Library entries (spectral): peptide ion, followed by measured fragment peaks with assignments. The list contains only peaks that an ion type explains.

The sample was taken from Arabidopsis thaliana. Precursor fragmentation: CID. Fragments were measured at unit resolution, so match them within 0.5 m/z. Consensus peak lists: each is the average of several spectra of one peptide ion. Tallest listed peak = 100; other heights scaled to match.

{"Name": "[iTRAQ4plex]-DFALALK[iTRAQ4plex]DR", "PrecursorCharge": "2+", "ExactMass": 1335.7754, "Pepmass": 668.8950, "peaks": [[430.4, 6, "y6^2"], [478.3, 24, "b3"], [539.5, 100, "y8^2"], [544.4, 13, "y3-H2O"], [562.4, 14, "y3"], [591.4, 23, "b4"], [592.4, 6, "b4 13C"], [660.2, 80, "precursor-H2O^2"], [662.4, 9, "b5"], [675.5, 10, "y4"], [746.5, 29, "y5"], [747.6, 12, "y5 13C"], [775.5, 6, "b6"], [859.6, 22, "y6"], [860.6, 8, "y6 13C"], [1077.7, 12, "y8"], [1162.7, 39, "b8"], [1163.7, 20, "b8 13C"]]}
Assignment confidence: firm, 99%

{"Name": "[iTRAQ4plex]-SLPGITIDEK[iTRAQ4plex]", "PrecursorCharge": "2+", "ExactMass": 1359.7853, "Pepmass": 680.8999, "peaks": [[345.3, 19, "b2"], [420.3, 30, "y2"], [508.9, 12, "y8^2"], [535.3, 10, "y3"], [612.4, 19, "b5"], [695.5, 4, "b6-H2O"], [749.5, 29, "y5"], [862.6, 4, "y6"], [941.6, 36, "b8"], [1016.6, 100, "y8"], [1017.6, 46, "y8 13C"]]}
Assignment confidence: firm, 99%

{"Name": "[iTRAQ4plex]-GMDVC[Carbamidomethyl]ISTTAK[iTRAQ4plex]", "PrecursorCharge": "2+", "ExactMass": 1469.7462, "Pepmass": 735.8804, "peaks": [[362.3, 9, "y2"], [651.4, 55, "y5"], [764.5, 22, "y6"], [765.5, 6, "y6 13C"], [820.4, 25, "b6"], [890.5, 3, "b7-NH3"], [907.4, 11, "b7"], [924.5, 57, "y7"], [1023.6, 100, "y8"], [1024.6, 38, "y8 13C"], [1091.5, 5, "b9-H2O"], [1138.6, 10, "y9"], [1163.6, 4, "b10-NH3"]]}
Assignment confidence: firm, 99%

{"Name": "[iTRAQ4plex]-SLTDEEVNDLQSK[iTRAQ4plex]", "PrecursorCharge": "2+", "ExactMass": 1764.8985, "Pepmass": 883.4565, "peaks": [[291.4, 7, "y1"], [378.3, 18, "y2"], [428.3, 11, "b3-H2O"], [446.3, 6, "b3"], [488.3, 7, "y3-H2O"], [489.4, 11, "y3-NH3"], [506.3, 7, "y3"], [543.3, 7, "b4-H2O"], [561.3, 100, "b4"], [562.3, 13, "b4 13C"], [619.4, 53, "y4"], [620.4, 9, "y4 13C"], [690.4, 34, "b5"], [691.4, 9, "b5 13C"], [734.5, 14, "y5"], [819.4, 59, "b6"], [820.4, 16, "b6 13C"], [848.5, 56, "y6"], [849.5, 24, "y6 13C"], [874.2, 51, "precursor-H2O^2"], [918.5, 33, "b7"], [919.4, 9, "b7 13C"], [947.6, 38, "y7"], [948.5, 12, "y7 13C"], [1032.5, 11, "b8"], [1058.6, 6, "y8-H2O"], [1076.6, 32, "y8"], [1077.6, 14, "y8 13C"], [1130.6, 7, "b9-NH3"], [1147.5, 45, "b9"], [1148.5, 23, "b9 13C"], [1187.6, 18, "y9-H2O"], [1188.5, 17, "y9-H2O 13C"], [1205.6, 89, "y9"], [1206.6, 46, "y9 13C"], [1260.6, 15, "b10"], [1320.6, 24, "y10"], [1321.6, 17, "y10 13C"], [1388.7, 17, "b11"], [1389.7, 7, "b11 13C"], [1421.6, 19, "y11"], [1422.7, 12, "y11 13C"], [1475.7, 6, "b12"], [1534.9, 8, "y12"], [1535.7, 9, "y12 13C"]]}
Assignment confidence: firm, 99%